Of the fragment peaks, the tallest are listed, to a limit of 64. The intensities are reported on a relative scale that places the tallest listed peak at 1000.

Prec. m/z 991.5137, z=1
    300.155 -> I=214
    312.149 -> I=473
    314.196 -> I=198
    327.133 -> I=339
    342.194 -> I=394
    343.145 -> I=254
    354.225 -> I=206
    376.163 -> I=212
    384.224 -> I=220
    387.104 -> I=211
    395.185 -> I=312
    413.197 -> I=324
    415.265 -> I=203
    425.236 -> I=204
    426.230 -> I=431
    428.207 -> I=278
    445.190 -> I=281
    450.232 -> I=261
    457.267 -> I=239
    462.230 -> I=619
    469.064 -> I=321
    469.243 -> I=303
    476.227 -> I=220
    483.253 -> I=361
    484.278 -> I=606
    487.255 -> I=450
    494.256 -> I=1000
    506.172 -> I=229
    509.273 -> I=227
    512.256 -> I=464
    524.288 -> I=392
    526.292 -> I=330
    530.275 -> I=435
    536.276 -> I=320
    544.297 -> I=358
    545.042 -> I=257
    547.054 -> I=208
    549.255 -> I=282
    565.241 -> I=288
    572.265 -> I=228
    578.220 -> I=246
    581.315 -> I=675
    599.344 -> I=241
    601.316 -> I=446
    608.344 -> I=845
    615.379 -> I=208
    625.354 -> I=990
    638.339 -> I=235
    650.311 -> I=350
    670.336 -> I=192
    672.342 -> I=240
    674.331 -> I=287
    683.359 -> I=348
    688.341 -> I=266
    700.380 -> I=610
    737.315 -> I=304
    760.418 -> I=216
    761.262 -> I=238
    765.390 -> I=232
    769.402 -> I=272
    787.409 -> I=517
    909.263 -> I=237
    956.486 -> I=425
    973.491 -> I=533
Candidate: ELVTSLGSW
Conf.: fairly confident, 90%
Elemental formula: C45H70N10O15
Calculated mass: 990.5022 Da
Mass error: +4.2 ppm
Intensity explained: 26%
Backbone bonds with an ion: 5 of 8
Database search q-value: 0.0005
From protein: Zinc finger protein 132 (ZNF132, P52740)
Position in protein: 72-80
Species: Homo sapiens
Order not fixed by the main ion series: E1-V3, L6-G7
Ion assignments:
    300.155 -> I=214 <?>
    312.149 -> I=473 <?>
    314.196 -> I=198 <a3>
    327.133 -> I=339 <?>
    342.194 -> I=394 <b3>
    343.145 -> I=254 <?>
    354.225 -> I=206 <?>
    376.163 -> I=212 <?>
    384.224 -> I=220 <?>
    387.104 -> I=211 <?>
    395.185 -> I=312 <?>
    413.197 -> I=324 <?>
    415.265 -> I=203 <?>
    425.236 -> I=204 <b4-H2O>
    426.230 -> I=431 <?>
    428.207 -> I=278 <?>
    445.190 -> I=281 <?>
    450.232 -> I=261 <?>
    457.267 -> I=239 <?>
    462.230 -> I=619 <y4>
    469.064 -> I=321 <?>
    469.243 -> I=303 <?>
    476.227 -> I=220 <?>
    483.253 -> I=361 <?>
    484.278 -> I=606 <?>
    487.255 -> I=450 <?>
    494.256 -> I=1000 <?>
    506.172 -> I=229 <?>
    509.273 -> I=227 <?>
    512.256 -> I=464 <b5-H2O>
    524.288 -> I=392 <?>
    526.292 -> I=330 <?>
    530.275 -> I=435 <b5>
    536.276 -> I=320 <?>
    544.297 -> I=358 <?>
    545.042 -> I=257 <?>
    547.054 -> I=208 <?>
    549.255 -> I=282 <y5>
    565.241 -> I=288 <?>
    572.265 -> I=228 <?>
    578.220 -> I=246 <?>
    581.315 -> I=675 <?>
    599.344 -> I=241 <?>
    601.316 -> I=446 <?>
    608.344 -> I=845 <?>
    615.379 -> I=208 <?>
    625.354 -> I=990 <b6-H2O>
    638.339 -> I=235 <?>
    650.311 -> I=350 <y6>
    670.336 -> I=192 <?>
    672.342 -> I=240 <?>
    674.331 -> I=287 <?>
    683.359 -> I=348 <?>
    688.341 -> I=266 <?>
    700.380 -> I=610 <b7>
    737.315 -> I=304 <?>
    760.418 -> I=216 <?>
    761.262 -> I=238 <?>
    765.390 -> I=232 <?>
    769.402 -> I=272 <b8-H2O>
    787.409 -> I=517 <b8>
    909.263 -> I=237 <?>
    956.486 -> I=425 <?>
    973.491 -> I=533 <precursor-H2O>

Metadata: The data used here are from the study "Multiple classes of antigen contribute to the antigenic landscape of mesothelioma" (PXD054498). In terms of species, the sample is from Homo sapiens. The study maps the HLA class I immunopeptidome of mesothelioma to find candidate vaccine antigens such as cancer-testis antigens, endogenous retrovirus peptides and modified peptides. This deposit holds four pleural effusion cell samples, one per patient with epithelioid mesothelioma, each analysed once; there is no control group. Conditions of this sample: material: pleural effusion cells; clinical group: epithelioid malignant pleural mesothelioma; extract: HLA class I peptides (W6/32 immunoprecipitation). A protease was not used on the sample before the peptides were measured. Acquisition instrument: Bruker Daltonics timsTOF series.